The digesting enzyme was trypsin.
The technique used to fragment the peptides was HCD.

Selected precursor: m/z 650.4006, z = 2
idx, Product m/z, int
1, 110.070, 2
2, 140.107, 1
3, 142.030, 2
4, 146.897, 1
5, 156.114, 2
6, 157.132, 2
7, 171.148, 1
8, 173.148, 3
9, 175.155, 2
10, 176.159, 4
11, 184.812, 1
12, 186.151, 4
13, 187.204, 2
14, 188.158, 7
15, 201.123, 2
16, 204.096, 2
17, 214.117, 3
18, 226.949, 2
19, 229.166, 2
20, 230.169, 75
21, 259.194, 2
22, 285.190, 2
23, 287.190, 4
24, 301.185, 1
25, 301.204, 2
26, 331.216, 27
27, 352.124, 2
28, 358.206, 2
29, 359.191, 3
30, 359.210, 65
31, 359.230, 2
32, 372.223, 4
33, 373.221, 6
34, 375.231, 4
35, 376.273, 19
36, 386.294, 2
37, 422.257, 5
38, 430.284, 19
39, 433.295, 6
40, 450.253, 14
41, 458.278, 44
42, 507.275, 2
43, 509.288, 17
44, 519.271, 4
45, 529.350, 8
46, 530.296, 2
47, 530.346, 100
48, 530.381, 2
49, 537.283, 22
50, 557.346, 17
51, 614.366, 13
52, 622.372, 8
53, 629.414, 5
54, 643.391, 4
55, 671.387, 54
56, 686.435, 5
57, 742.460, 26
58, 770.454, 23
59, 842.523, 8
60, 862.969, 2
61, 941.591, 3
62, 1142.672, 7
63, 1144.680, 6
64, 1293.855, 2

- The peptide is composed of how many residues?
  Number of residues: 9.

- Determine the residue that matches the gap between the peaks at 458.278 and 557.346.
  The observed gap, 99.068, agrees with the residue mass of valine (V), 99.068.

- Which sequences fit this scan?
  (tmt)-EVVGGVPGK(tmt)
Confidence in the match: 99%
Alternatives: none close

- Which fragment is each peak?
  - y1, 376.27
- y2, 433.30
- y3, 530.35
- y4, 629.41
- y5, 686.44
- y7, 842.52
- y8, 941.59
- b1, 359.21
- b2, 458.28
- b3, 557.35
- b4, 614.37
- b5, 671.39
- b6, 770.45
- a1, 331.22
- a2, 430.28
- a3, 529.35
- a5, 643.39
- a6, 742.46
- internal-VGG, 214.12
- whole tag, 230.17

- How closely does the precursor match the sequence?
  Error -7.5 ppm vs. calculated m/z 650.4055.

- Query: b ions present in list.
  b1, b2, b3, b4, b5 and b6.

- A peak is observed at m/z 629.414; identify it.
  The ion at m/z 629.414 is y4, corresponding to the last 4 residues (VPGK), charge 1+.

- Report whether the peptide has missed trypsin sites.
  No missed sites.